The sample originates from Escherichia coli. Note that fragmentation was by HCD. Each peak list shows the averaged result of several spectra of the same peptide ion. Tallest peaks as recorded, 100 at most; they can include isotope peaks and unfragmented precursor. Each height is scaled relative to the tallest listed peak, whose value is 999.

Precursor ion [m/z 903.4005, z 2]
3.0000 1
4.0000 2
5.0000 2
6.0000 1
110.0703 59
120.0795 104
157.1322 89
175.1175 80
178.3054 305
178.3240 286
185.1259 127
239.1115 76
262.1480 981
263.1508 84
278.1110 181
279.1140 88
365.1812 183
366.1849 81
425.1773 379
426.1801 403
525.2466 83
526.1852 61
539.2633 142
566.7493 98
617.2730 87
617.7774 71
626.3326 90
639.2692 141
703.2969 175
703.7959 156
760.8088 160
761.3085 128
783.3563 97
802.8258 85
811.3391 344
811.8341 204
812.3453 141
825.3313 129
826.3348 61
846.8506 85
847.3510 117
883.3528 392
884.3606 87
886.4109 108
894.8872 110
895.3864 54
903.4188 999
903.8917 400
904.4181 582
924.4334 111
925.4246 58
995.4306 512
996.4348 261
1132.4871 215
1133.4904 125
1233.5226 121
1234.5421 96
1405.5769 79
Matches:
- LATN[Deamidated]GDTHLGGEDFDSR: 99%
Bonds covered: 12 of 16; From protein: Chaperone protein DnaK (dnaK, P0A6Y8); Species: Escherichia coli; Residues whose order the peaks leave open: G5-D6, G11-E12, D13-D15
Matched peaks:
m/z 262.1480: y2
m/z 995.4306: y9
m/z 811.3391: b8
m/z 996.4348: y9 13C
m/z 1132.4871: y10
m/z 703.2969: y13(2+)
m/z 760.8088: y14(2+)
m/z 703.7959: y13(2+) 13C
m/z 639.2692: y5
m/z 812.3453: b8 13C
m/z 825.3313: y7
m/z 761.3085: y14(2+) 13C
m/z 185.1259: b2
m/z 1133.4904: y10 13C
m/z 1233.5226: y11
m/z 847.3510: y16(2+) 13C
m/z 924.4334: b9
m/z 894.8872: parent-NH3(2+)
m/z 120.0795: imm. F
m/z 566.7493: y10(2+)
m/z 783.3563: a8
m/z 1234.5421: y11 13C
m/z 157.1322: a2
m/z 617.2730: y11(2+)
m/z 846.8506: y16(2+)
m/z 802.8258: y15-NH3(2+)
m/z 263.1508: y2 13C
m/z 175.1175: y1
m/z 1405.5769: y13
m/z 239.1115: int. TH
m/z 617.7774: y11(2+) 13C
m/z 826.3348: y7 13C
m/z 110.0703: imm. H
m/z 925.4246: b9 13C
m/z 895.3864: parent-NH3(2+) 13C